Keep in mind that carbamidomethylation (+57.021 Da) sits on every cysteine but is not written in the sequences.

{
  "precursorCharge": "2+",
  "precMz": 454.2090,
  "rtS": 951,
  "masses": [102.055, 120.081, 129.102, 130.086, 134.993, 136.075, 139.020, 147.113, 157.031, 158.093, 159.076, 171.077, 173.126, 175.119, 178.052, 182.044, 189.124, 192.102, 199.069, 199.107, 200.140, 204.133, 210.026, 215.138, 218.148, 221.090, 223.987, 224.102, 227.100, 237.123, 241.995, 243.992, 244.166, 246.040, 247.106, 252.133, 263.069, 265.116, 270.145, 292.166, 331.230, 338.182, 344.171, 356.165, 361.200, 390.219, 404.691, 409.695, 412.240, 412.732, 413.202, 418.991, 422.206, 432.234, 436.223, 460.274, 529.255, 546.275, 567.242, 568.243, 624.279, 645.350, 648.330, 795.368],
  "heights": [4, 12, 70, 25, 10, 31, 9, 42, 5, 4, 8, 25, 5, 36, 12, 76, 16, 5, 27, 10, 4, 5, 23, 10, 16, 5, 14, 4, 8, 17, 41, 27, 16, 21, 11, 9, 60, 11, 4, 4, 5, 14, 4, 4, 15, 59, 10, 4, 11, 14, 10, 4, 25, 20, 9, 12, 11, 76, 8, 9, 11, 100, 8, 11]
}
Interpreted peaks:
  158.093 y1-NH3
  175.119 y1
  199.069 b2-CH4SO
  263.069 b2
  344.171 y2-NH3
  361.200 y2
  422.206 precursor-CH4SO++
  432.234 y3
  529.255 y4-NH3
  546.275 y4
  645.350 y5
Hits:
- DM(ox)VNAWR: secure
Mods: oxidation on M2
Formula: C38H58N12O12S
Protein match: Bacillopeptidase F (bpr, P16397)
Observed mass: 906.403 Da

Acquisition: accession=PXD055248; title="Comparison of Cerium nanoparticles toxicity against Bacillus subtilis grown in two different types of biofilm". This one is from Bacillus subtilis. Recorded for this sample: strain: NCIB3610. Proteolysis was carried out with trypsin. The instrument was Q Exactive.